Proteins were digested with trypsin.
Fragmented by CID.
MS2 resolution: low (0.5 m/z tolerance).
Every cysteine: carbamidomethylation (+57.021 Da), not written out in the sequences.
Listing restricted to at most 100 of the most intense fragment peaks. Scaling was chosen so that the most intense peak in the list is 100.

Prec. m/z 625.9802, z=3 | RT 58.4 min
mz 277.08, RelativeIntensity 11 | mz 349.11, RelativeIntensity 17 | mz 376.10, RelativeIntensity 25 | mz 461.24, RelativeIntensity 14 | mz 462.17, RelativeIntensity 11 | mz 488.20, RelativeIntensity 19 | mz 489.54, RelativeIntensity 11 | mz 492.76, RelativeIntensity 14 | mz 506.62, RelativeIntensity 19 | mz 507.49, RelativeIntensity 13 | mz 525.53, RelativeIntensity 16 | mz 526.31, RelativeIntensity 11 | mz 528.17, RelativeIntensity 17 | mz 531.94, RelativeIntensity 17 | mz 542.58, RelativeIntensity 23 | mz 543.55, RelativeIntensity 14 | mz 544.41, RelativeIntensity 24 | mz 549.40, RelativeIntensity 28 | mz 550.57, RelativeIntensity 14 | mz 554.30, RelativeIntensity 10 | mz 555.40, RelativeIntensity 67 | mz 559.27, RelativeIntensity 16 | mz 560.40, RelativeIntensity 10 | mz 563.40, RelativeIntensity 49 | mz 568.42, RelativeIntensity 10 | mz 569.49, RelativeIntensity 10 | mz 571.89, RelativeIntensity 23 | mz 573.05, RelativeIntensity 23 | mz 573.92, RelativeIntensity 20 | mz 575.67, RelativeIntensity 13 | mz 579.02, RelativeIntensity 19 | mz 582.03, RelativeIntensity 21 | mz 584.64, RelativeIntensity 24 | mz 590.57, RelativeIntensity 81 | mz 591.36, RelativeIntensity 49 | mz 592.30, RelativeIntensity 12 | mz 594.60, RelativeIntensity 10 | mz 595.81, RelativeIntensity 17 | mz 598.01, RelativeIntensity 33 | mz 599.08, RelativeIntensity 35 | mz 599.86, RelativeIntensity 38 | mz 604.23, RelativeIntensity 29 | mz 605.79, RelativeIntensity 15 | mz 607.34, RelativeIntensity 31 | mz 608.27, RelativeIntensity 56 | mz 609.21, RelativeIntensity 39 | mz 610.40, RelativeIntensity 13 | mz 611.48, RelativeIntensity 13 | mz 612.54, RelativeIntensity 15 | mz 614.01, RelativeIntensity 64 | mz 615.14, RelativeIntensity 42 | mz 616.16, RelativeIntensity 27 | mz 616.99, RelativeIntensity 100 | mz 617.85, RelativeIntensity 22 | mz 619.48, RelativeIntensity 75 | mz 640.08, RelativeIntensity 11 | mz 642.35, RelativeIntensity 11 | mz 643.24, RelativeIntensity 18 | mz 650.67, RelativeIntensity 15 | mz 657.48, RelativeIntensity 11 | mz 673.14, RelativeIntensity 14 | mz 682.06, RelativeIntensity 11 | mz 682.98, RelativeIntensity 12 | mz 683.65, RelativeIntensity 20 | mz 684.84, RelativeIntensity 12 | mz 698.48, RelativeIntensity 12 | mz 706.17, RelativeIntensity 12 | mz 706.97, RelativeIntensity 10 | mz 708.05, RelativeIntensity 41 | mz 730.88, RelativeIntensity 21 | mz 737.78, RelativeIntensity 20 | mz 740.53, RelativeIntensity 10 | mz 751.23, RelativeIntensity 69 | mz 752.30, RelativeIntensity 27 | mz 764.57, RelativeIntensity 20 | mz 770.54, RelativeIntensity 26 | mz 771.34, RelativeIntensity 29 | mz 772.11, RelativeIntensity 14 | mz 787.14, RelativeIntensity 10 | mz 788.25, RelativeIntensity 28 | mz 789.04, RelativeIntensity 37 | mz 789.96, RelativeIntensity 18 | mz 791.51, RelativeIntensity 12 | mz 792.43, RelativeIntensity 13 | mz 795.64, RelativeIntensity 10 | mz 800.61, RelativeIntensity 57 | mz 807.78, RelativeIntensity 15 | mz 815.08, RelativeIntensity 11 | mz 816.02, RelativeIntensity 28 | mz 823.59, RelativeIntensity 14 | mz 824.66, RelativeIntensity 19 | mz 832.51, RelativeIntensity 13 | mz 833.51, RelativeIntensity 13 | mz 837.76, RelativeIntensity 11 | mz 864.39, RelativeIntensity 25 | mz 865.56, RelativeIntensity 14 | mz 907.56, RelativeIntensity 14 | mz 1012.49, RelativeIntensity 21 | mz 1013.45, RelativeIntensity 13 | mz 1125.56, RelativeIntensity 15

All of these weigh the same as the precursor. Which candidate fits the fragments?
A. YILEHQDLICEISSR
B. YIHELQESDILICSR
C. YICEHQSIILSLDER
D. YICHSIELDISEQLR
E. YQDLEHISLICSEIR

It is A, YILEHQDLICEISSR.

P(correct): 0.99
Ions assigned: b2 = 277.08; y3 = 349.11; y8 2+ = 489.54; b9 2+ = 563.40; b10 2+ = 643.24; b11 2+ = 708.05; y6 = 751.23; y6 isotope = 752.30; b12 2+ = 764.57; y13 2+ = 800.61; y7 = 864.39; y7 isotope = 865.56; b8 = 1012.49; b8 isotope = 1013.45; b9 = 1125.56